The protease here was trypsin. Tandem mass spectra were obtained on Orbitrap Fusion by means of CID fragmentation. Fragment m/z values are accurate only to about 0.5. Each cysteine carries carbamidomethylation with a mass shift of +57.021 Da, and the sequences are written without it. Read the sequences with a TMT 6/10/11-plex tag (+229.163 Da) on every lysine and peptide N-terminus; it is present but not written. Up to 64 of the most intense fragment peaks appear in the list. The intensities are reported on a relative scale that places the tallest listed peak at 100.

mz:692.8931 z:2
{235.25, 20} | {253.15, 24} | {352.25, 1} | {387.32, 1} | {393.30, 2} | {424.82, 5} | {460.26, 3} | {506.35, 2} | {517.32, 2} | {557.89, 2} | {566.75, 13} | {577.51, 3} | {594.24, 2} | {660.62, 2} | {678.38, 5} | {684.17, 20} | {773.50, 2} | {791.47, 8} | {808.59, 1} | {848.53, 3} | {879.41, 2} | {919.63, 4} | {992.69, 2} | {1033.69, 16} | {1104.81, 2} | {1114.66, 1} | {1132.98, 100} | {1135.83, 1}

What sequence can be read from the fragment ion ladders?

Precursor m/z 692.8931 at 2+ works out to 1383.772 Da neutral mass.

The y-ion series, read from the C-terminus, with a start of 19.018 (water plus a proton):
y2 253.15: +234.13 = possibly A + Y, or F + S, or H + P, or M(+15.99) + S (order not shown)
y3 352.25: +99.10 = V
y(n) 594.24: +241.99 = possibly E + L/I, or N + Q (order not shown)
How far from the last y ion to MH+? 790.54 = residues not identified by this step

b ladder, read from the N-terminal end, beginning with a proton (1.007):
b1 393.30: +392.29 = Y with the terminal +229.16
b2 506.35: +113.05 = L/I
b3 577.51: +71.16 = A
b4 678.38: +100.87 = T
b5 791.47: +113.09 = L/I
b6 848.53: +57.06 = G
b7 919.63: +71.10 = A
b8 1033.69: +114.06 = N
b9 1132.98: +99.29 = V
Spacing between the final b ion and MH+ minus water: 233.79 = possibly A + Y, or F + S, or H + P, or M(+15.99) + S (order not shown)

These singly charged ions give only part of the sequence: YLATLGANV[gap 234.13]. L is written for L/I.

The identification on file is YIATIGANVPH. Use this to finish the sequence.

234.13: PH, 234.112 by calculation
Peptide mass: 1383.771 Da (calculated).

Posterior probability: 0.99
Annotated peaks: b9 (1132.98), y2 (253.15), y2-H2O (235.25), p-H2O++ (684.17), b8 (1033.69), b5 (791.47), b4 (678.38), b7 (919.63), b3 (577.51), b6 (848.53), b4-H2O (660.62), y6 (594.24), b2 (506.35), b5-H2O (773.50), b1 (393.30), y3 (352.25), b9-H2O (1114.66)